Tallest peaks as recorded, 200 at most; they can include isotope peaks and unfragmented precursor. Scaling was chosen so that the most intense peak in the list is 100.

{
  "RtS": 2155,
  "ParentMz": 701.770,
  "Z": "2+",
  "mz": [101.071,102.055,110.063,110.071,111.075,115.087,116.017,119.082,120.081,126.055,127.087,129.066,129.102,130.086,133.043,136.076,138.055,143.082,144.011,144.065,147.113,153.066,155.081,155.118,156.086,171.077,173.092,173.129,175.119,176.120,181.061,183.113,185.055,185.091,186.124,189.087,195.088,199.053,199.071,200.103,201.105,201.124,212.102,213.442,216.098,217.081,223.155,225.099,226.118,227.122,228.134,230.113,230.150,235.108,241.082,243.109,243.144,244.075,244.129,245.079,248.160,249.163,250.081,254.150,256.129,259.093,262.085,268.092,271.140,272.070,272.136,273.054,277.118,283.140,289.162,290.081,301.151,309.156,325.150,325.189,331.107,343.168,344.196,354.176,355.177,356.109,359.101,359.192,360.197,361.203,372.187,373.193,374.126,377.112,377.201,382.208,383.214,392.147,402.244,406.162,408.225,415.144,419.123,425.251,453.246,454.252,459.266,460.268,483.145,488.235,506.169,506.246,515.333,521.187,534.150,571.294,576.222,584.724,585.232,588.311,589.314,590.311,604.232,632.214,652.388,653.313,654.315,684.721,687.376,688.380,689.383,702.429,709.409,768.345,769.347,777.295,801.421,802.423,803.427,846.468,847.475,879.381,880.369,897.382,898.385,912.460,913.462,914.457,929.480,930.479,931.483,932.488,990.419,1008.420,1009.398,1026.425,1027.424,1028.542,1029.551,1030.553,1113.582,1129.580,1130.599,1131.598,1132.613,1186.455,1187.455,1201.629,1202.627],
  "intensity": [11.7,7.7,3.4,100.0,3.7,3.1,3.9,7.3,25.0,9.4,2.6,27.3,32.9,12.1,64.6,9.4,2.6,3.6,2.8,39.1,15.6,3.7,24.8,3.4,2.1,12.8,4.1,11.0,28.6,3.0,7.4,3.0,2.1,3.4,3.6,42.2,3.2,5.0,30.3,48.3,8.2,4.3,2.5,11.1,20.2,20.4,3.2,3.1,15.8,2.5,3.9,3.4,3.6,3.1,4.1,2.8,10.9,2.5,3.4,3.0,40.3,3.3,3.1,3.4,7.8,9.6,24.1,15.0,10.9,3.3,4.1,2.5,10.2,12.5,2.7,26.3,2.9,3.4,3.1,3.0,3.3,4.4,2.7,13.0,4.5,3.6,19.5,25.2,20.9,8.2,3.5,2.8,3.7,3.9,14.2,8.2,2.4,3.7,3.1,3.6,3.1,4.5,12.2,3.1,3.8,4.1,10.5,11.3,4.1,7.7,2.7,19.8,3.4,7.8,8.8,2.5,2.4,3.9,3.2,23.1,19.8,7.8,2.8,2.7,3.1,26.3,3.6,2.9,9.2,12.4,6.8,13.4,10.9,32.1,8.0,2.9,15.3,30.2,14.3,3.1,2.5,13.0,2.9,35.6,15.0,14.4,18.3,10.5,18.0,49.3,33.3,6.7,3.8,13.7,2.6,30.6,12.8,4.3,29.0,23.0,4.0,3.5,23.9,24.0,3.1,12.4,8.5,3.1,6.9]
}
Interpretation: DTC(+57.02)EEDFEETK (0.99)
PTMs: carbamidomethylation on C3
Share of listed intensity explained: 33%
From protein: Uncharacterized protein (DPMN_121836, A0A9D4GNJ1)
Position in protein: 344-354
Order not shown by the fragments: D1-T2
Peak labels:
102.055 → immonium E
120.081 → immonium F
129.102 → y1-18
130.086 → y1-17
133.043 → immonium C(cam)
147.113 → y1
189.087 → a2
199.071 → b2-18
217.081 → b2
230.150 → y2-18
248.160 → y2
249.163 → y2 13C
359.101 → b3-18
359.192 → y3-18
377.112 → b3
377.201 → y3
392.147 → EDF internal
406.162 → FEE internal
419.123 → C(+57.02)EE internal
488.235 → y4-18
506.246 → y4
521.187 → EEDF internal
534.150 → C(+57.02)EED internal
584.724 → y9-18(2+)
653.313 → y5
654.315 → y5 13C
768.345 → y6
769.347 → y6 13C
897.382 → y7
898.385 → y7 13C
1008.420 → y8-18
1009.398 → y8-17
1026.425 → y8
1027.424 → y8 13C
1186.455 → y9
1187.455 → y9 13C

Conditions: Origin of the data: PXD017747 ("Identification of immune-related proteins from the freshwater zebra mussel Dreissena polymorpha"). Taxon: Dreissena polymorpha. Digestion of the proteins employed trypsin. Measured on Q Exactive HF.